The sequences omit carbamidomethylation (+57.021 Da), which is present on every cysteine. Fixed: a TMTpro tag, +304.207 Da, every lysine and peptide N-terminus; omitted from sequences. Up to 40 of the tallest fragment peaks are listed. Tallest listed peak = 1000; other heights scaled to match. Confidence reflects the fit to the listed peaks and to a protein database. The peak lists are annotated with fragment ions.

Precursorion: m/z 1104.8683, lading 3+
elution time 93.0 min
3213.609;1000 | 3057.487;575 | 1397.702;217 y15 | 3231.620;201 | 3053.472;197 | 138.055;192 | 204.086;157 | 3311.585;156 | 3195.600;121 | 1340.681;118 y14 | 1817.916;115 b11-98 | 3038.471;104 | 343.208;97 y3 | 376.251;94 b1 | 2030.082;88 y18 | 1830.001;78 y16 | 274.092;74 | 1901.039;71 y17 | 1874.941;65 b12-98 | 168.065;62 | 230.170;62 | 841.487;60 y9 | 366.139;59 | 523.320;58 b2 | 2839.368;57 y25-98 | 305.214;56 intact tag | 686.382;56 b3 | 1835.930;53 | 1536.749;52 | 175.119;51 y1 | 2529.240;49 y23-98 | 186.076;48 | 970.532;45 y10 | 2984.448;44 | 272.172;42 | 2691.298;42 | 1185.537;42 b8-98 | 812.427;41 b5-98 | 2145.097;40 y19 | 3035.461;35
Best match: AFYGS[+79.9663]EEDEAKGPGSEEAATAALPAR [high]
Molecular formula: C128[13C]14H221N32[15N]4O52P
Theoretical neutral mass: 3311.5844 Da
Error: -0.4 ppm
Share of listed intensity explained: 31%
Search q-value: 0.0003
Precursor neutral mass: 3311.583 Da
Order taken from the database: G4-E7, P13-E16, A18-L23, P24-A25

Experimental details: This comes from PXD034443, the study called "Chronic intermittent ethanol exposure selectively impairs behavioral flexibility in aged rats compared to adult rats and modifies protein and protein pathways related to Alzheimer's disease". The sample material stems from Rattus norvegicus. Digested with trypsin. Analysis was carried out on Q Exactive HF.